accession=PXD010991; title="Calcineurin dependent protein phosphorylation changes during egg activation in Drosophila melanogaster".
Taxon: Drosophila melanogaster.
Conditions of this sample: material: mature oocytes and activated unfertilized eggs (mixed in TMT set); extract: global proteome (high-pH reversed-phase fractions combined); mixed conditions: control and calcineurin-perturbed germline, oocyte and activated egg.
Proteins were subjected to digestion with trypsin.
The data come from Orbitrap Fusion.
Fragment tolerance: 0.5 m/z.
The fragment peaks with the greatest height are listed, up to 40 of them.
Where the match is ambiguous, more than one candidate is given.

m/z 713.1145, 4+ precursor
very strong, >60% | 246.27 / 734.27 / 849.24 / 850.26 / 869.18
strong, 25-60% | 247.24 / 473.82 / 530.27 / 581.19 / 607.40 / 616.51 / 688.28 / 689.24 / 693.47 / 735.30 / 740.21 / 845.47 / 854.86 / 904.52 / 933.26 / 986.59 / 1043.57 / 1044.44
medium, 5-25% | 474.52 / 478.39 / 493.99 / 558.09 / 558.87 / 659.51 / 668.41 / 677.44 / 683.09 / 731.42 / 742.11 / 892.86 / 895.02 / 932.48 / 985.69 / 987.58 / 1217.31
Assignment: [+229.1629]-TK[+229.1629]EELTASGSSASVGHDTSANDAR
Estimated confidence: 99%
Modifications: a TMT 6/10/11-plex tag on the N-terminus and a TMT 6/10/11-plex tag on K2 | Chemical formula: C110[13C]8H195N33[15N]2O46 | Calculated monoisotopic mass: 2848.4205 Da | Intensity explained: 60% | Bond coverage: 10 of 23 | Protein match: Tubulin alpha-4 chain (alphaTub67C, P06606) | Location: 38-61 | Species: Drosophila melanogaster | Residues the ladder does not order: T1-E4, S8-S13, T18-D22, A23-R24
Fragment assignments: 246.27 y2; 473.82 b4^2; 493.99 y9^2; 530.27 b5^2; 581.19 b6^2; 616.51 b7^2; 688.28 b9^2 or b2; 734.27 y7; 735.30 y7+i; 845.47 y18^2; 849.24 y8; 850.26 y8+i; 854.86 b13^2; 869.18 b22^3; 895.02 b14-H2O^2; 932.48 b15^2; 986.59 y9; 987.58 y9+i; 1043.57 y10